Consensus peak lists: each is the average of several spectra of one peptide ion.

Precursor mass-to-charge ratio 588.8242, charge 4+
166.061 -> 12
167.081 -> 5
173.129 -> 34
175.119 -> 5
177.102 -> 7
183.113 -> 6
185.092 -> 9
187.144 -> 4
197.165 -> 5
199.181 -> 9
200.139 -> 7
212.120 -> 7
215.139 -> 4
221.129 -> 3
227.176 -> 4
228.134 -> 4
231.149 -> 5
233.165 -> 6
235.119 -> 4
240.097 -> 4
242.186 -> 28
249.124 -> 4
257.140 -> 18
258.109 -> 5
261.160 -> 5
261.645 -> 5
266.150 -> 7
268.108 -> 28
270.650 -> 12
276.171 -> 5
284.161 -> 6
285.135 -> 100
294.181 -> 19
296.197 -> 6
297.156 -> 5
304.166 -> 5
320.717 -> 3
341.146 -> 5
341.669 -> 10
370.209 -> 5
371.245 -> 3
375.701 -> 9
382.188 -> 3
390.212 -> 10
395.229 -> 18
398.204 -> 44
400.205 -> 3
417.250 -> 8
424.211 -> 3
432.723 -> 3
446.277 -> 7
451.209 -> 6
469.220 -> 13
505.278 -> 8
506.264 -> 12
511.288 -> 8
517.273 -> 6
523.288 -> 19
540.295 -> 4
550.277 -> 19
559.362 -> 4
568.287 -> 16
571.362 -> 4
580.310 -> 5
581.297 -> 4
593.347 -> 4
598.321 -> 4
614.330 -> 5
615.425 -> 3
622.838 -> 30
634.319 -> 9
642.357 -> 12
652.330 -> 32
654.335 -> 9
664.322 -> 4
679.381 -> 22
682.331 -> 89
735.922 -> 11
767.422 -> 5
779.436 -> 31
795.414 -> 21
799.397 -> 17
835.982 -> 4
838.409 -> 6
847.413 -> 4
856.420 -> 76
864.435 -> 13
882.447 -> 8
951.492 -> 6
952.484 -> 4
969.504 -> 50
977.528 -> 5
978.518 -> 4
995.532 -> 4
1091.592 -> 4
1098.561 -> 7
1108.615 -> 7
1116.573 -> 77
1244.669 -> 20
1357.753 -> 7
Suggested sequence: FHPSVNLSILKFLGFEQTFK
Confidence in the match: 99%
Mods: none
Theoretical neutral mass: 2351.2678 Da
Matched intensity: 81%
Bonds covered: 17 of 19
Protein match: NADP-specific glutamate dehydrogenase (gdhA, P00370)
Taxon: Escherichia coli
Labelled peaks: 294.181 is y2 | 395.229 is y3 | 523.288 is y4 | 652.330 is y5 | 799.397 is y6 | 400.205 is y6²⁺ | 856.420 is y7 | 969.504 is y8 | 1116.573 is y9 | 1244.669 is y10 | 622.838 is y10²⁺ | 1357.753 is y11 | 679.381 is y11²⁺ | 735.922 is y12²⁺ | 779.436 is y13²⁺ | 835.982 is y14²⁺ | 285.135 is b2 | 382.188 is b3 | 469.220 is b4 | 568.287 is b5 | 682.331 is b6 | 341.669 is b6²⁺ | 795.414 is b7 | 882.447 is b8 | 995.532 is b9 | 1108.615 is b10 | 276.171 is y2-H2O | 505.278 is y4-H2O | 506.264 is y4-NH3 | 634.319 is y5-H2O | 838.409 is y7-H2O | 951.492 is y8-H2O | 952.484 is y8-NH3 | 1098.561 is y9-H2O | 614.330 is y10-NH3²⁺ | 451.209 is b4-H2O | 550.277 is b5-H2O | 664.322 is b6-H2O | 864.435 is b8-H2O | 432.723 is b8-H2O²⁺ | 977.528 is b9-H2O | 1091.592 is b10-NH3 | 257.140 is a2 | 540.295 is a5 | 654.335 is a6 | 767.422 is a7 | 167.081 is internal PS-H2O | 185.092 is internal PS | 199.181 is internal IL-CO | 200.139 is internal NL-CO | 221.129 is internal TF-CO | 227.176 is internal IL | 228.134 is internal NL | 233.165 is internal FL-CO | 235.119 is internal HP | 240.097 is internal EQ-H2O | 242.186 is internal LK | 249.124 is internal TF | 258.109 is internal EQ | 261.160 is internal FL | 266.150 is internal PSV-H2O | 284.161 is internal PSV | 398.204 is internal PSVN | 446.277 is internal KFLG | 511.288 is internal PSVNL | 598.321 is internal PSVNLS | 978.518 is b9-H2O 13C

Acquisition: Sample organism: Escherichia coli. Fragmented by HCD.